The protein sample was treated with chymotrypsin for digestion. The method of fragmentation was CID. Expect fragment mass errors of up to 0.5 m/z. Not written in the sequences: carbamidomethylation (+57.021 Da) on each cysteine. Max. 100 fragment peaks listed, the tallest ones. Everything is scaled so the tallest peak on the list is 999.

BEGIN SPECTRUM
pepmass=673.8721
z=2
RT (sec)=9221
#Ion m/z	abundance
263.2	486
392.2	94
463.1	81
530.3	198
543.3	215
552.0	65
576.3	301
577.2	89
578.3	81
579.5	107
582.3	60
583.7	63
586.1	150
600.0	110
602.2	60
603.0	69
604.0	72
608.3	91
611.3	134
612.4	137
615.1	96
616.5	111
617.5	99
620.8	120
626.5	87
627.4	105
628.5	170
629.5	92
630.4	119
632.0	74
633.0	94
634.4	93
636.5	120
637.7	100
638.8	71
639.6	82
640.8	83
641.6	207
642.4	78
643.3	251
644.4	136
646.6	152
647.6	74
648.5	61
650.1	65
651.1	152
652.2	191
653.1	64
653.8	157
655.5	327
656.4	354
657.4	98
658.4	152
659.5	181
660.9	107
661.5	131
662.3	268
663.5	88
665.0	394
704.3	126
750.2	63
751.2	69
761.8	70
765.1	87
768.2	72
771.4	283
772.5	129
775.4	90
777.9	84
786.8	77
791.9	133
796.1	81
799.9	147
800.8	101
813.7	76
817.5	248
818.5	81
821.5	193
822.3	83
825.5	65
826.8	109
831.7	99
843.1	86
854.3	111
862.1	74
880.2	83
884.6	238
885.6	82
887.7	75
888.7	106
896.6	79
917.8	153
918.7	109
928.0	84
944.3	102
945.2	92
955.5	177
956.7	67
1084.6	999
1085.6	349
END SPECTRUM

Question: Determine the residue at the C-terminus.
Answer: Phenylalanine [F].

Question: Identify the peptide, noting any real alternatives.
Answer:
* LGYPVLQIAEPF: 0.99

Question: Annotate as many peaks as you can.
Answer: b10 at 1084.6, y2 at 263.2, prec-H2O²⁺ at 665.0, b10+i at 1085.6, y5 at 576.3, b7 at 771.4, b6 at 643.3, y7 at 817.5, b8 at 884.6, b5 at 530.3, b9 at 955.5, b6+i at 644.4, b7+i at 772.5, y6 at 704.3, y3 at 392.2, y5+i at 577.2, b8+i at 885.6, y4 at 463.1, y7+i at 818.5, b9+i at 956.7

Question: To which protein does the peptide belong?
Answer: UPF0606 protein KIAA1549 (KIAA1549, Q9HCM3), residues 1144 to 1155.

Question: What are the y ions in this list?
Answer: y2, y3, y4, y5, y6 and y7.

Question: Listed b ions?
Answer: b5, b6, b7, b8, b9 and b10.

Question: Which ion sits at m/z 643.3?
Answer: m/z 643.3, ion b6, the first 6 residues (LGYPVL), charge 1+.